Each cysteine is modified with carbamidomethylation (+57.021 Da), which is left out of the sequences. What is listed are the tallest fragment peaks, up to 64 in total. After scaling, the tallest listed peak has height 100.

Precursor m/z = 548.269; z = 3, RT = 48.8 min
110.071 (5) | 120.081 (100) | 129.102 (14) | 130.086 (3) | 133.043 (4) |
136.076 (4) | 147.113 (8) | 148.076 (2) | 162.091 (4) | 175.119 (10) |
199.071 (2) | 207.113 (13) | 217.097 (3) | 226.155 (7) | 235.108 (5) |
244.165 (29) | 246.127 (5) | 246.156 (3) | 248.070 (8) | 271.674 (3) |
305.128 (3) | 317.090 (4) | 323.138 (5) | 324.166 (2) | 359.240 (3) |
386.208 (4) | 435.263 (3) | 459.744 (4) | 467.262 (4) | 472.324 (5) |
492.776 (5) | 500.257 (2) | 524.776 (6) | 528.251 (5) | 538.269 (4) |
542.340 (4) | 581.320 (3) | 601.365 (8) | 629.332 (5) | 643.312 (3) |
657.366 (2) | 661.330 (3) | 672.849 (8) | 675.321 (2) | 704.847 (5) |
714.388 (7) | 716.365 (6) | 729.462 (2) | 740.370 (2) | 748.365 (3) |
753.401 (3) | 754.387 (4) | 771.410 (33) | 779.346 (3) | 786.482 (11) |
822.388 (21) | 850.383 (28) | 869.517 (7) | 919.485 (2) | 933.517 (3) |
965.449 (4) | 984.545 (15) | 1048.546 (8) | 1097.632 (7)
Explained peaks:
y1 +R 175.119
y2 +A 246.156
y3 +L 359.240
y4 +L 472.324
y5 +E 601.365
y6 +K 729.462
y7 +G 786.482
y8 +M(ox) 933.517
y8^2 467.262
y9 +D 1048.546
y9^2 524.776
y10^2 +I 581.320
y11^2 +C 661.330
y12^2 +S 704.847
y13^2 +S 748.365
b2 +FS 235.108
y8-64 869.517
y8-64^2 435.263
y9-64 984.545
y9-64^2 492.776
y10-64 1097.632
y11-64^2 629.332
y12-64^2 672.849
y13-64^2 716.365
b2-18 217.097
a2 207.113
imm F 120.081
imm C(cam) 133.043
Rank 1: FSSCIDM(ox)GKELLAR
Probability correct: 0.99
Elemental formula: C69H115N19O23S2
Backbone bonds with an ion: 13 of 13
Taxon: Homo sapiens
Measured neutral mass: 1641.785 Da
Order not shown by the fragments: none

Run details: The sample was prepared from Homo sapiens. The sample: clinical group: histologically normal; time: adult; material: frontal cortex; extract: basic reversed-phase peptide fractionation; method: basic reversed-phase fractionation, LTQ Orbitrap Elite; fraction: 03. The peptides come from proteins digested with trypsin. How were the ions fragmented? By HCD.